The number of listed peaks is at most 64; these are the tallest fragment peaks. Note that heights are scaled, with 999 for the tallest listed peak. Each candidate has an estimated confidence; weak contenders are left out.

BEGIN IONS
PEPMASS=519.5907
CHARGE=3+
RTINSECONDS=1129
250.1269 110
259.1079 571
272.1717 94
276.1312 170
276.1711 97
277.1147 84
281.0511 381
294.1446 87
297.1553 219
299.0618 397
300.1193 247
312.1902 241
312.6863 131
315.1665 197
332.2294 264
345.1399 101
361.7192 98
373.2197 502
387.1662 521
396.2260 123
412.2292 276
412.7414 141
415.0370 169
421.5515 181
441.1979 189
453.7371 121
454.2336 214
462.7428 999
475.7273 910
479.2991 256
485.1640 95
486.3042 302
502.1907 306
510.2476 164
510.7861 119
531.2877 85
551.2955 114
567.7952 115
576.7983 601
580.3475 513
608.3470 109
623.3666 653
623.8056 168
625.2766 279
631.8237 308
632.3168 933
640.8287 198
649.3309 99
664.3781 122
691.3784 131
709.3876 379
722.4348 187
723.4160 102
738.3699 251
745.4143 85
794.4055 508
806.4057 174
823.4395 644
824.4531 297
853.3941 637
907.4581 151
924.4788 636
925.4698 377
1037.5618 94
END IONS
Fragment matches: y3 +KGK = 332.2294; y4 +F = 479.2991; y5 +T = 580.3475; y6 +E = 709.3876; y8 +TN = 924.4788; y8++ = 462.7428; y9 +I = 1037.5618; y10++ +D = 576.7983; y11++ +Q = 640.8287; b2 +EF = 277.1147; y6-H2O = 691.3784; y7-NH3 = 806.4057; y8-NH3 = 907.4581; y8-H2O++ = 453.7371; y8-NH3++ = 454.2336; y10-H2O++ = 567.7952; y11-H2O++ = 631.8237; y11-NH3++ = 632.3168; b2-H2O = 259.1079; b3-H2O = 387.1662; b4-H2O = 502.1907; internal FK = 276.1711; internal TNE = 345.1399
Candidate peptides:
1. EFQDITNETFKGK	0.99
Modifications: none
Formula: C69H105N17O24
Precursor mass error: -1.0 ppm
Bonds covered: 8 of 12
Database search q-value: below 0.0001
From protein: Alkyl hydroperoxide reductase C (ahpC, Q1DC07)
Position in protein: 24-36
Organism: Myxococcus xanthus
Neutral mass: 1555.750 Da
Order not fixed by the main ion series: E1-F2, T6-N7, K11-K13

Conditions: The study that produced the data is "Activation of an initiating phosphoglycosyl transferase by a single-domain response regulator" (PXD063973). Material from Myxococcus xanthus DK 1622 was analysed. The sample: strain: DK1622 background; material: cells. The enzyme used for digestion was trypsin. Recorded with HCD fragmentation (instrument: Orbitrap Exploris 480).